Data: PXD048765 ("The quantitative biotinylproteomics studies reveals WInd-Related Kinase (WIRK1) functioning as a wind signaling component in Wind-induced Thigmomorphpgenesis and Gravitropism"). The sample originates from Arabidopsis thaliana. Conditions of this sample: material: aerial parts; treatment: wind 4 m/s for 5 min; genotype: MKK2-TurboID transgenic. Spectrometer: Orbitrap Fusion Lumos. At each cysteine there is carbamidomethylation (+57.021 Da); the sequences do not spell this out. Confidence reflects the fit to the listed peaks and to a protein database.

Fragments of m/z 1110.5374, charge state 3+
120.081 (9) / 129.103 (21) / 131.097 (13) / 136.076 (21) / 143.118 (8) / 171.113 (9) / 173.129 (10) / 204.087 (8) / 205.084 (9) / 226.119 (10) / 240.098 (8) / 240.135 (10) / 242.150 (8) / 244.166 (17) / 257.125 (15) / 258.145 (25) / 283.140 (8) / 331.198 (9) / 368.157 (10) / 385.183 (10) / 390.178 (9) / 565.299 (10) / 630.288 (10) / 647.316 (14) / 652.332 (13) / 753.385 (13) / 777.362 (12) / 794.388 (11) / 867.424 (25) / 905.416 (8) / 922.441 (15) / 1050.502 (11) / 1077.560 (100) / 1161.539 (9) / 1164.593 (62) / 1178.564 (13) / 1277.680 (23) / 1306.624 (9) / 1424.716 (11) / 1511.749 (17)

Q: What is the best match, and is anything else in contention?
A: SAVFNQFQQQQQQQQSM(ox)LSPINTSFSSPK
Certainty: 99%

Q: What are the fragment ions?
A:
y2: 244.17
y3: 331.20
y5: 565.30
y6: 652.33
y7: 753.39
y8: 867.42
y10: 1077.56
y11: 1164.59
y12: 1277.68
y13: 1424.72
y14: 1511.75
b3: 258.15
b6: 647.32
b7: 794.39
b8: 922.44
b9: 1050.50
b10: 1178.56
b11: 1306.62
y1-H2O: 129.10
b3-H2O: 240.14
b6-NH3: 630.29
b7-NH3: 777.36
b8-NH3: 905.42
b10-NH3: 1161.54
internal-AV-CO: 143.12
internal-AV: 171.11
internal-QQ: 257.13
internal-QQQ: 385.18
internal-FNQ: 390.18
F immonium: 120.08

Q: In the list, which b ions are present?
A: b3, b6, b7, b8, b9, b10 and b11.

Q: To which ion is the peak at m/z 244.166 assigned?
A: m/z: 244.166 | Ion: y2 | Description: the last 2 residues (PK), charge 1+

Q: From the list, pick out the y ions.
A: y2, y3, y5, y6, y7, y8, y10, y11, y12, y13 and y14.